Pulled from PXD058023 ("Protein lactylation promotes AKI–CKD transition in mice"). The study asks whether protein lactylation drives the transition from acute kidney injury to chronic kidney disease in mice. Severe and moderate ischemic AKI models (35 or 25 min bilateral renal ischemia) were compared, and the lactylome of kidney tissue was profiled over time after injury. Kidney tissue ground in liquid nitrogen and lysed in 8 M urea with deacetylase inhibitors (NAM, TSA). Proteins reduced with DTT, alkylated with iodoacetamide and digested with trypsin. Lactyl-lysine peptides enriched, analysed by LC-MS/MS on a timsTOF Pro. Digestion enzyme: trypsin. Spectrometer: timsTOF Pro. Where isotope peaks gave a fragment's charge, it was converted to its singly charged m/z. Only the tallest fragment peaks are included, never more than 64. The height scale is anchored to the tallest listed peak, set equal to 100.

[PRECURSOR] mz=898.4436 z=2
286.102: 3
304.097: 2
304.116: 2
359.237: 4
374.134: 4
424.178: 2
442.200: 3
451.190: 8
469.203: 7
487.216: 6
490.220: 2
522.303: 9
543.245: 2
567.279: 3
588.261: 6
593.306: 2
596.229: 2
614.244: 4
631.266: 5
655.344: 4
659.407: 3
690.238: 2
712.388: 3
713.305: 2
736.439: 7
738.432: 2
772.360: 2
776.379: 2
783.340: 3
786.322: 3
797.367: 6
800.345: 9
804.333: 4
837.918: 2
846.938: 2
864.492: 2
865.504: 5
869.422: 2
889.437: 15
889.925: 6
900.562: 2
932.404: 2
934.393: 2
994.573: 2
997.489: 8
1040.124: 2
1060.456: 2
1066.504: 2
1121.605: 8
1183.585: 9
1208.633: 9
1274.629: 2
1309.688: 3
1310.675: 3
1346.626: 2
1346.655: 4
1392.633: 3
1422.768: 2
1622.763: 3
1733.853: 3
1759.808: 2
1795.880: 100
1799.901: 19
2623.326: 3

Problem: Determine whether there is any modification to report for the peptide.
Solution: Yes, it bears hydroxyisobutyrylation on K11.

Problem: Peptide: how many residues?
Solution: Residues: 15.

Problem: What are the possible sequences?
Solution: DGNSLTSEQQK[hydroxyisobutyryl]YAIR (prob. 0.90)

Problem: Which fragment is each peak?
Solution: 1795.880 is prec+, 889.437 is prec-H2O++, 522.303 is y4+, 1208.633 is y9+, 1121.605 is y8+, 469.203 is b5-H2O+, 736.439 is y5+, 588.261 is b6+, 889.925 is prec-NH3++, 487.216 is b5+, 359.237 is y3+, 374.134 is b4+, 655.344 is y10++, 804.333 is b8+, 786.322 is b8-H2O+, 1309.688 is y10+, 864.492 is y6+, 1060.456 is b10+, 1422.768 is y11+, 932.404 is b9+

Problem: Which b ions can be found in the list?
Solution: b4, b5, b6, b8, b9 and b10.

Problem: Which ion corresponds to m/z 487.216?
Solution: The signal at m/z 487.216 corresponds to b5+, namely the first 5 residues (DGNSL), charge 1+.